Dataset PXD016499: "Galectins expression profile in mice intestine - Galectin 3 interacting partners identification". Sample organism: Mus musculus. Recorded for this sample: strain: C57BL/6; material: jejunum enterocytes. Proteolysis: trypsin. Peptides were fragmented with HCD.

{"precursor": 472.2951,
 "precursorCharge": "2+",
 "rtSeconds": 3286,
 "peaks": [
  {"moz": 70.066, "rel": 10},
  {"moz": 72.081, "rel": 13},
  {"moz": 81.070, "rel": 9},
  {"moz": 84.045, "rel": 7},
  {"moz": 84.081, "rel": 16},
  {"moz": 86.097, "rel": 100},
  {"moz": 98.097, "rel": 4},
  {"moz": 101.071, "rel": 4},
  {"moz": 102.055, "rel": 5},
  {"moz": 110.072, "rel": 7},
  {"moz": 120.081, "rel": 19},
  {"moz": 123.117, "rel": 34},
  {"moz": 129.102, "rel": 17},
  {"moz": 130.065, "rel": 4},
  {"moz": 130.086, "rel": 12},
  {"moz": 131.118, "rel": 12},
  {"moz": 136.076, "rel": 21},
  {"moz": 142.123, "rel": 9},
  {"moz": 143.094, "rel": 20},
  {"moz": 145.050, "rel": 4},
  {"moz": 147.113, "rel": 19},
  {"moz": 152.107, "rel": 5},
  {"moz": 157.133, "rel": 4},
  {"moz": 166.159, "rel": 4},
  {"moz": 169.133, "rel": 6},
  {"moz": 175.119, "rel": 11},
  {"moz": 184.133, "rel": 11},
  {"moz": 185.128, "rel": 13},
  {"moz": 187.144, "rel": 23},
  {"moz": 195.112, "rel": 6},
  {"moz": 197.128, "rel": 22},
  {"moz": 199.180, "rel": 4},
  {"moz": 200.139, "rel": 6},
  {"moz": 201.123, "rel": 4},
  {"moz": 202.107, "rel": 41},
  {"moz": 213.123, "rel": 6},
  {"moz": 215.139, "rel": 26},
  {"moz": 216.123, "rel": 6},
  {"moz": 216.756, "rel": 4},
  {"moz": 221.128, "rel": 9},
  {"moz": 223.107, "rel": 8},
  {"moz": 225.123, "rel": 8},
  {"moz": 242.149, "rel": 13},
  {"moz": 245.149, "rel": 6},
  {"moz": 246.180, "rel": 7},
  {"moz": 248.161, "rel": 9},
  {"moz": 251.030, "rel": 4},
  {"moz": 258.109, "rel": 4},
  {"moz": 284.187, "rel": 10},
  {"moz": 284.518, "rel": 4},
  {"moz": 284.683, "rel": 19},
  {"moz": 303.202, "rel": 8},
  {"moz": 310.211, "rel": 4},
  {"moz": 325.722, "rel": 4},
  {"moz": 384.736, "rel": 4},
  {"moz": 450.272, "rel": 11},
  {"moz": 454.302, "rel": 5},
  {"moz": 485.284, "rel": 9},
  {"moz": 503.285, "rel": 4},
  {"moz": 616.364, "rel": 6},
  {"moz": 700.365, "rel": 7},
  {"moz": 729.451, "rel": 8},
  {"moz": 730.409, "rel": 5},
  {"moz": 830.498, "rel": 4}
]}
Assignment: LTLLQEVK
Estimated confidence: 99%
Calculated mass: 942.5750 Da
Error: +0.7 ppm
Intensity explained: 41%
Cleavages seen: 6 of 7
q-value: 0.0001
Source protein: NLR family CARD domain-containing protein 4 (Nlrc4, Q3UP24)
Protein positions: 994-1001
Taxon: Mus musculus
Annotated peaks:
  147.113 y1
  246.180 y2
  503.285 y4
  616.364 y5
  729.451 y6
  830.498 y7
  215.139 b2
  129.102 y1-H2O
  130.086 y1-NH3
  197.128 b2-H2O
  310.211 b3-H2O
  187.144 a2
  72.081 imm. V
  84.045 imm. E-H2O
  84.081 imm. K-NH3
  86.097 imm. L/I
  101.071 imm. Q
  102.055 imm. E